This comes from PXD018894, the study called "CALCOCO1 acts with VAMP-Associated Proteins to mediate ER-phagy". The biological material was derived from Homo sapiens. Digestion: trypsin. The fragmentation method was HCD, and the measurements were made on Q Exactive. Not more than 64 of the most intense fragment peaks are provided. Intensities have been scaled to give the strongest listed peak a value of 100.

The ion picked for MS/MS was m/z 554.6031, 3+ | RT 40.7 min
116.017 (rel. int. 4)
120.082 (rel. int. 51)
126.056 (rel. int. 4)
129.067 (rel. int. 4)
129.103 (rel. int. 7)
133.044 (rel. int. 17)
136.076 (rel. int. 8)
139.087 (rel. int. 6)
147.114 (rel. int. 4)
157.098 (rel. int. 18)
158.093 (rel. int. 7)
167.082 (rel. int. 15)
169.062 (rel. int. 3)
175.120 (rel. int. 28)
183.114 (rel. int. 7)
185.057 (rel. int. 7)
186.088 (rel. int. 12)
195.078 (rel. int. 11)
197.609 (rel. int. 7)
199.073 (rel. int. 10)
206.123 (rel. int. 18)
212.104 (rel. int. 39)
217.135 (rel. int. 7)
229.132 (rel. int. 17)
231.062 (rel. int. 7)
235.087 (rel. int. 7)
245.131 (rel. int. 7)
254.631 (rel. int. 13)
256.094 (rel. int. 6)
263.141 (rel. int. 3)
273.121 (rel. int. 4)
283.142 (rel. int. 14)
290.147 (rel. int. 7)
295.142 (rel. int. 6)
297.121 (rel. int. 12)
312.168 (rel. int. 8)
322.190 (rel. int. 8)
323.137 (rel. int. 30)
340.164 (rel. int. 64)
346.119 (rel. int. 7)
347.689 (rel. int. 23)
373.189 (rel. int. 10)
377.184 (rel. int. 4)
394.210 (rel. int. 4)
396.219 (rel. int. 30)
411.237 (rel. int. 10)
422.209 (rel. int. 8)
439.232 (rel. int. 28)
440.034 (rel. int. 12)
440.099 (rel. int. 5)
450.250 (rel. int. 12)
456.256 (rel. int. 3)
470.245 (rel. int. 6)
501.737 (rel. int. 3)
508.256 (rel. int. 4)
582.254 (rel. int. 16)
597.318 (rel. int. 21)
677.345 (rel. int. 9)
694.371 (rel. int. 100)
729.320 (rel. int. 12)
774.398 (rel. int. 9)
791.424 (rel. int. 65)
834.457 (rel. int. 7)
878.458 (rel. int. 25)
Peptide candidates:
  (+26.02)-QGQVC(+57.02)GQSPPFQFR (85%)
Matched intensity: 70%
Backbone bonds with an ion: 10 of 13
Source protein: Calcium-binding and coiled-coil domain-containing protein 1 (CALCOCO1, Q9P1Z2)
Position in protein: 106-119
Measured neutral mass: 1660.787 Da
What each peak is:
ion	m/z
y1	175.120
y2	322.190
y3	450.250
y4	597.318
y5	694.371
y5++	347.689
y6	791.424
y6++	396.219
y7	878.458
b2	212.104
b3	340.164
b4	439.232
y1-NH3	158.093
y5-NH3	677.345
y6-NH3	774.398
b2-NH3	195.078
b3-NH3	323.137
b4-NH3	422.209
a3	312.168
a4	411.237
int(GQ)	186.088
int(PF-CO)	217.135
int(PF)	245.131
int(GQS)	273.121
int(C(+57.02)GQ)	346.119
int(PFQ)	373.189
int(PPFQ)	470.245
imm. F	120.082
imm. C(cam)	133.044